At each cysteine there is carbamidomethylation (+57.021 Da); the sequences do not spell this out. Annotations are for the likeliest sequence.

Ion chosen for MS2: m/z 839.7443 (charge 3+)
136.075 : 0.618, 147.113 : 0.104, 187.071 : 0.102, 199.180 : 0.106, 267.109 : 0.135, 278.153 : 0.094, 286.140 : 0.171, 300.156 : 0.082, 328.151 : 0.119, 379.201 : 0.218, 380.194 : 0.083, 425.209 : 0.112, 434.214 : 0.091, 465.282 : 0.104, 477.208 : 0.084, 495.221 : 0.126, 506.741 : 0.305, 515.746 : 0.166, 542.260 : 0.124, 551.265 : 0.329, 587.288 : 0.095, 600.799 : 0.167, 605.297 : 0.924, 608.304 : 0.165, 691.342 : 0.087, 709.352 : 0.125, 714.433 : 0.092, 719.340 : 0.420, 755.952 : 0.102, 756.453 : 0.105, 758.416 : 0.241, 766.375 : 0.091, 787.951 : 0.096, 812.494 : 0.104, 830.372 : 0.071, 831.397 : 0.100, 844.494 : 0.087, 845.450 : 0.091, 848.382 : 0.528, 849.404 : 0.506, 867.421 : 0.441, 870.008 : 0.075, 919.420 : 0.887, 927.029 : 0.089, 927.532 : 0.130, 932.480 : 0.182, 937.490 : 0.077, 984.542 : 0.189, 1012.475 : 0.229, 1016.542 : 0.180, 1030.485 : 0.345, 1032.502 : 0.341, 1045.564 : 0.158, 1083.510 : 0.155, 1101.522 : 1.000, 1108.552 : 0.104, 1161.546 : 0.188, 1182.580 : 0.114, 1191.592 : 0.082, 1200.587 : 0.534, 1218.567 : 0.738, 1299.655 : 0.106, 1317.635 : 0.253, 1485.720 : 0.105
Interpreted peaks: {"136.075": "imm. Y", "147.113": "y1", "187.071": "int GE", "267.109": "b2", "278.153": "y2", "286.140": "int VGE", "300.156": "int GEI", "328.151": "int PET", "379.201": "y3", "380.194": "b3", "425.209": "b8-H2O(2+)", "434.214": "b8(2+)", "477.208": "b4-H2O", "495.221": "b4", "506.741": "b9-H2O(2+)", "515.746": "b9(2+)", "542.260": "b10-H2O(2+)", "551.265": "b10(2+)", "587.288": "y5-H2O", "600.799": "b11(2+)", "605.297": "y5", "608.304": "b5", "691.342": "b6-H2O", "709.352": "b6", "719.340": "y6", "766.375": "b7", "830.372": "y7-H2O", "848.382": "y7", "849.404": "b8-H2O", "867.421": "b8", "919.420": "y8", "1012.475": "b9-H2O", "1030.485": "b9", "1032.502": "y9", "1083.510": "b10-H2O", "1101.522": "b10", "1161.546": "y10", "1182.580": "b11-H2O", "1200.587": "b11", "1218.567": "y11", "1299.655": "b12", "1317.635": "y12", "1485.720": "b14"}
Call: EHIDLTGTYAVVGEIAENPETMK
Probability: 0.98
Modifications: none
Precursor mass error: +0.2 ppm
Explained intensity: 82%
Backbone bonds with an ion: 20 of 22
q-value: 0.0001
Neutral mass: 2516.211 Da
Order not fixed by the main ion series: E1-H2, P19-E20

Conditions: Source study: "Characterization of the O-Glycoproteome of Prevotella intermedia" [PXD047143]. The sample was sourced from Prevotella intermedia ATCC 25611 = DSM 20706. Conditions of this sample: strain: ATCC 25611. The proteins were cleaved with trypsin. Instrument used: Orbitrap Fusion Lumos.